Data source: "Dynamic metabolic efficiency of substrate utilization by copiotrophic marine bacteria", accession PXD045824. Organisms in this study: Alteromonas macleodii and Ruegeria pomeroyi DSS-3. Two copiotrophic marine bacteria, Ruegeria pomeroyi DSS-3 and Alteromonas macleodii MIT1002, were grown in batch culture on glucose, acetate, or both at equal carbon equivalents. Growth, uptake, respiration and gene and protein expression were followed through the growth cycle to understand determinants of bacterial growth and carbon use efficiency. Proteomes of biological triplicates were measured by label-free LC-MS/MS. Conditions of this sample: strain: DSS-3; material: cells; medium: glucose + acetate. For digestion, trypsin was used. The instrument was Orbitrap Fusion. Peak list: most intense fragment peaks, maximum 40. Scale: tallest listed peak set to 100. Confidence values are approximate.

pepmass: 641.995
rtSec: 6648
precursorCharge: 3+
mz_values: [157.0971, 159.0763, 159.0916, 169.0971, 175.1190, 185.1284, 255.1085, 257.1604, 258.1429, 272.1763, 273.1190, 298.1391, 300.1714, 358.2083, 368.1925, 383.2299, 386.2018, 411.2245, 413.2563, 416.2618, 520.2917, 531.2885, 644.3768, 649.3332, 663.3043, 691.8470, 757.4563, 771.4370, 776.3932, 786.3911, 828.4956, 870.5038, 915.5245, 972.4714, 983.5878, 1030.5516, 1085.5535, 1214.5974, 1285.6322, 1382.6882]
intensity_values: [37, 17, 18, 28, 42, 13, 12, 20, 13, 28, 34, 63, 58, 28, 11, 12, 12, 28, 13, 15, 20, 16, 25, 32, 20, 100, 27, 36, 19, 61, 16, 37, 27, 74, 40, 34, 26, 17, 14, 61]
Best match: GVTGGGLPAEIWHETMIR 99%
Monoisotopic mass: 1922.9673 Da
Explained intensity: 64%
Bond coverage: 11 of 17
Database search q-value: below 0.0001
Protein: peptidoglycan glycosyltransferase (SPO3725, Q5LM39)
Protein positions: 724-741
Taxon: Ruegeria pomeroyi
Order not fixed by the main ion series: G1-V2, G4-L7, T15-I17
Annotation:
m/z 175.1190: y1 +R
m/z 520.2917: y4 +TMI
m/z 649.3332: y5 +E
m/z 786.3911: y6 +H
m/z 972.4714: y7 +W
m/z 1085.5535: y8 +I
m/z 1214.5974: y9 +E
m/z 1285.6322: y10 +A
m/z 1382.6882: y11 +P
m/z 691.8470: y11^2+
m/z 157.0971: b2 +GV
m/z 258.1429: b3 +T
m/z 159.0763: int(TG)
m/z 169.0971: int(PA)
m/z 272.1763: int(IW-CO)
m/z 273.1190: int(TGGG)
m/z 298.1391: int(PAE)
m/z 300.1714: int(IW)
m/z 411.2245: int(LPAE)
m/z 159.0916: Imm-W